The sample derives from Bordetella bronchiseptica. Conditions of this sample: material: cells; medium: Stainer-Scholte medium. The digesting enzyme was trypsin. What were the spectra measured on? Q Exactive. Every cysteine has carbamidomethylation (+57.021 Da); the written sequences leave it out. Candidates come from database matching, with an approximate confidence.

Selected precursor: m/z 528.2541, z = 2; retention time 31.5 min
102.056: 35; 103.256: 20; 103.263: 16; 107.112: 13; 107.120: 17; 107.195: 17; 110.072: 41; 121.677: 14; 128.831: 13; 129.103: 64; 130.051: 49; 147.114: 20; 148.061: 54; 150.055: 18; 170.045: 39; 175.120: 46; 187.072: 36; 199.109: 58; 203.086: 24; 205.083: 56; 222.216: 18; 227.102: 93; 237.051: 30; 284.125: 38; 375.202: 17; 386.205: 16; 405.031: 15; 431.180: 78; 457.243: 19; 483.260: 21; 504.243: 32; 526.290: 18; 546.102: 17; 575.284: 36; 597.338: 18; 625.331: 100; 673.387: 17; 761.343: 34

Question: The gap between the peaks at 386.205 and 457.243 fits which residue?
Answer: gap=71.038; residue=alanine (A); residue mass=71.037

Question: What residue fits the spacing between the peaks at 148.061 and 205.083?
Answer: For a gap of 57.022, the match is glycine (G), with residue mass 57.021.

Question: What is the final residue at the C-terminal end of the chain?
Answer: E, that is, glutamate.

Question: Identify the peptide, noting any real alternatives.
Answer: KADAAPAPEGE (99%)

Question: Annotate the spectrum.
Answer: 625.331 b7 | 431.180 y4 | 205.083 y2 | 148.061 y1 | 130.051 y1-H2O | 284.125 int(PEG) | 187.072 y2-H2O | 102.056 imm. E | 457.243 b5 | 597.338 a7 | 386.205 b4

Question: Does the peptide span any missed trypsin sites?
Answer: 1; cleavage was missed after K1.

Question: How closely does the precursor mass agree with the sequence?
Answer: The calculated m/z comes out at 528.2538, for an error of +0.5 ppm.

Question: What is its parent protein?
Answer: Small ribosomal subunit protein uS3 (rpsC, Q7WRB9), residues 253 to 263.